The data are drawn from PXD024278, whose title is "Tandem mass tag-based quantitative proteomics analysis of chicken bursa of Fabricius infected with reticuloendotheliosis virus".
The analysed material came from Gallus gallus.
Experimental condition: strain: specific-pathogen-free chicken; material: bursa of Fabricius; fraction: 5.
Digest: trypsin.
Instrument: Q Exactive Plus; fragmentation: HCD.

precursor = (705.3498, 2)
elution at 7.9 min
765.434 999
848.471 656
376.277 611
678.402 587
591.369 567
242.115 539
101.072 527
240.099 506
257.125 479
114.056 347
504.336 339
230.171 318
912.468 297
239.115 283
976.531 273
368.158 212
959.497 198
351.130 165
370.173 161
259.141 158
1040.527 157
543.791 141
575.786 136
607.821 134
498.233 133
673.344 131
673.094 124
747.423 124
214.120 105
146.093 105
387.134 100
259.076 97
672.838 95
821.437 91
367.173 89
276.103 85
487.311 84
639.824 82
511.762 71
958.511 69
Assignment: (ac)-AQQQM(ox)SSSQK(tmt)
Estimated probability: 0.99
Modifications: acetylation on the N-terminus, oxidation on M5 and a TMT 6/10/11-plex tag on K10; Chemical formula: C53[13C]4H97N16[15N]O22S; Backbone bonds with an ion: 9 of 9; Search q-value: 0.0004; Measured neutral mass: 1408.685 Da; Residues whose order the peaks leave open: none
Fragment annotation:
ion	m/z
Imm-Q	101.072
b1	114.056
a2	214.120
tag ion	230.171
b2	242.115
internal QQ	257.125
internal QM(ox)	276.103
b3	370.173
y1	376.277
y2-NH3	487.311
b4	498.233
y2	504.336
y7-H2O++	511.762
y8-H2O++	575.786
y3	591.369
y9-H2O++	639.824
y4	678.402
y5-H2O	747.423
y5	765.434
y6-CH4SO	848.471
y6	912.468
y7-CH4SO	976.531
y7	1040.527